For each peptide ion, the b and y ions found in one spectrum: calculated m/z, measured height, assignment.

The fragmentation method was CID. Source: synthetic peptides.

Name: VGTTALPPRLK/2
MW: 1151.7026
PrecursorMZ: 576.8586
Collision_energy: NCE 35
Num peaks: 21
258.145 1 b_3
305.705 1 y_5²⁺
359.193 3 b_4
362.247 1 y_6²⁺
397.766 2 y_7²⁺
416.298 3 y_3
430.230 7 b_5
447.264 2 b_9²⁺
448.290 6 y_8²⁺
498.814 9 y_9²⁺
503.806 3 b_10²⁺
513.351 7 y_4
527.324 6 y_10²⁺
543.314 13 b_6
610.404 100 y_5
723.488 23 y_6
737.419 1 b_8
794.525 8 y_7
893.520 2 b_9
895.572 3 y_8
1006.604 4 b_10

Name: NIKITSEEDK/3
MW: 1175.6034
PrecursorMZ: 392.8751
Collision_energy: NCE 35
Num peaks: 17
147.113 4 y_1
228.134 17 b_2
260.616 4 y_4²⁺
262.140 8 y_2
285.684 8 b_5²⁺
304.132 19 y_5²⁺
329.200 4 b_6²⁺
354.656 8 y_6²⁺
356.229 4 b_3
411.198 6 y_7²⁺
458.243 11 b_8²⁺
475.245 100 y_8²⁺
515.756 49 b_9²⁺
520.225 15 y_4
531.787 21 y_9²⁺
570.361 6 b_5
607.257 15 y_5